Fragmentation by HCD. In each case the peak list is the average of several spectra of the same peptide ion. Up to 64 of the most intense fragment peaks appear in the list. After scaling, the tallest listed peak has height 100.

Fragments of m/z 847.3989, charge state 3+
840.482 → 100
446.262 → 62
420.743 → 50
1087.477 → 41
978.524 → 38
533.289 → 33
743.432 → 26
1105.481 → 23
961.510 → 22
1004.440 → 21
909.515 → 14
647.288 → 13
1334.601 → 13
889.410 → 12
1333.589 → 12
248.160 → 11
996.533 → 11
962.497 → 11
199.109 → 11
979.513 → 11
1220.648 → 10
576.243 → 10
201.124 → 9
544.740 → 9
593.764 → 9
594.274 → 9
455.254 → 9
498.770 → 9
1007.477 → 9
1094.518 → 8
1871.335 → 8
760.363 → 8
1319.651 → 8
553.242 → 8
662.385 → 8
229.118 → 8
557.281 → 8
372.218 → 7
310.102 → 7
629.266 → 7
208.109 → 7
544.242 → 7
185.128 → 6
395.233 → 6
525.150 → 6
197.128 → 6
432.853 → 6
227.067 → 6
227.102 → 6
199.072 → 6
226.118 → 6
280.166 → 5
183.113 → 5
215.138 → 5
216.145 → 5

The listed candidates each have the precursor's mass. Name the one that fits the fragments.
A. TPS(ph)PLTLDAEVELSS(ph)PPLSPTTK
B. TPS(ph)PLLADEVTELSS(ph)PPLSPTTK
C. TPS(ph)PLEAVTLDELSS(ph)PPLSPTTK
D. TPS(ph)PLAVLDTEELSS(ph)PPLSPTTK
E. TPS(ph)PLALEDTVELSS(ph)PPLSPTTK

Best fit: E
Compare the matched b and y ions: 13 for A, 14 for B, 12 for C, 13 for D and 17 for E.

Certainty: 85%
Also possible: T(ph)PSPLALEDTVELSS(ph)PPLSPTTK (confidence 10%)
Ion assignments under the best match:
TV-18 internal: 183.11
LA internal: 185.13
b2: 199.11
TV internal: 201.12
VE internal: 229.12
y2: 248.16
y7^2: 372.22
PPLS internal: 395.23
y8^2: 420.74
y4: 446.26
y9-98^2: 455.25
y10-98^2: 498.77
y5: 533.29
b5: 576.24
b6-18: 629.27
b6: 647.29
b7-98: 662.39
y7: 743.43
b7: 760.36
y8: 840.48
b8: 889.41
y9-98: 909.52
y10-98: 996.53
b9: 1004.44
y9: 1007.48
b10-18: 1087.48
y10: 1094.52
b10: 1105.48
b12: 1333.59
b12 iso1: 1334.60